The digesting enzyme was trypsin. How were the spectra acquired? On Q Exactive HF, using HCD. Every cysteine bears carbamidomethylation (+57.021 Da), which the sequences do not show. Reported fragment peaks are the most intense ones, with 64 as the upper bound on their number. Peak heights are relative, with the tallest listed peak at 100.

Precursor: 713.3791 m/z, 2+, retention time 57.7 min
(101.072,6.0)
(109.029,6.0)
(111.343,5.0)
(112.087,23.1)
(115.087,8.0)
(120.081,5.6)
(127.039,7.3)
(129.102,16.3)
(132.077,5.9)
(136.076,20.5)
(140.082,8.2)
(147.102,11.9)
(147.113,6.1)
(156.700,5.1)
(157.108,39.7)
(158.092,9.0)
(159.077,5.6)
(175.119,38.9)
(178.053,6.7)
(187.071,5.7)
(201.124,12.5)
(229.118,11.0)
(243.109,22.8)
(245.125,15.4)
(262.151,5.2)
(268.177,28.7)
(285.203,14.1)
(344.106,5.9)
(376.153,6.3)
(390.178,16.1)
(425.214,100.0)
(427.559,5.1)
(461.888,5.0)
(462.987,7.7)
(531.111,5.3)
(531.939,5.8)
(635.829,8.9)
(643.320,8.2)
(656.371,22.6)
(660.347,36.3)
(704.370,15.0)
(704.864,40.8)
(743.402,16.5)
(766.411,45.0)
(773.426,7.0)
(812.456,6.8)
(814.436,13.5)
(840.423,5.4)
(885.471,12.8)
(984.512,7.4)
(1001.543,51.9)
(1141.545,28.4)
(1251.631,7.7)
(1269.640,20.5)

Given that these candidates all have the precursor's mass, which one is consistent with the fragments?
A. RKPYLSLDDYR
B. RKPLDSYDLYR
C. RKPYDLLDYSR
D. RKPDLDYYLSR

The answer is RKPYDLLDYSR, option C.

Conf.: 0.99
Fragment assignments: R-NH3 immonium (112.087) | Y immonium (136.076) | y1-H2O (157.108) | y1-NH3 (158.092) | y1 (175.119) | int(DL-CO) (201.124) | int(DL) (229.118) | y2-NH3 (245.125) | y2 (262.151) | b2-NH3 (268.177) | b2 (285.203) | int(PYD) (376.153) | y3 (425.214) | b5-NH3 (643.320) | b5 (660.347) | precursor-H2O++ (704.370) | precursor-NH3++ (704.864) | y6 (766.411) | b6 (773.426) | b8-NH3 (984.512) | b8 (1001.543) | y9 (1141.545) | b10 (1251.631) | y10 (1269.640)